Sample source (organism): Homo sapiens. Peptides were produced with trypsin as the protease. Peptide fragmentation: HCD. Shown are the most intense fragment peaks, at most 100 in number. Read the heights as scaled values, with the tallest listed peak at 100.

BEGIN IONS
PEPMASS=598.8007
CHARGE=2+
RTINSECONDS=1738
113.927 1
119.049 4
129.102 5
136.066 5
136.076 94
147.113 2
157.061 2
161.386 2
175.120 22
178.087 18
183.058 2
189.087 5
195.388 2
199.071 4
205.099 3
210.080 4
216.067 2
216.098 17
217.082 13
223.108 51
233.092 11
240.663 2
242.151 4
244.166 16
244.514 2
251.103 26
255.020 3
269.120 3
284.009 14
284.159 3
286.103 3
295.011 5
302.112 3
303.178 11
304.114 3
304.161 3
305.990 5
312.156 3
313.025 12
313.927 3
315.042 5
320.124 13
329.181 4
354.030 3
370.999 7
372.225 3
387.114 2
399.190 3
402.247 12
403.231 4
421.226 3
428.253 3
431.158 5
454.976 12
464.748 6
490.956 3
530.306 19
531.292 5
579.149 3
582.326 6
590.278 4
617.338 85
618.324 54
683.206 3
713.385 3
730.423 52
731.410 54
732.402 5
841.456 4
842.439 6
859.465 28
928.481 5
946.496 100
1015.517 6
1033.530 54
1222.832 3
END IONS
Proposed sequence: YSSQ(deam)LSQVQR [0.60]; alternatively YSSQLSQ(deam)VQR [0.25]; alternatively YSSQLSQVQ(deam)R [0.10]
The doubt is over which residue is modified.
Protein: Keratin, type I cuticular Ha3-I (KRT33A, O76009)
Measured neutral mass: 1195.587 Da
Marked peaks (first sequence): 136.076 = imm(Y), 175.120 = y1, 189.087 = int. SQ(deam)-CO, 199.071 = int. SQ(deam)-H2O, 216.098 = int. SQ, 217.082 = int. SQ(deam), 223.108 = a2, 233.092 = b2-H2O, 251.103 = b2, 286.103 = int. SSQ(deam)-H2O, 303.178 = y2, 304.114 = int. SSQ(deam), 320.124 = b3-H2O, 329.181 = int. LSQ, 402.247 = y3, 421.226 = y7-H2O 2+, 428.253 = int. LSQV, 464.748 = y8-H2O 2+, 530.306 = y4, 617.338 = y5, 730.423 = y6, 841.456 = y7-H2O, 842.439 = y7-NH3, 859.465 = y7, 928.481 = y8-H2O, 946.496 = y8, 1015.517 = y9-H2O, 1033.530 = y9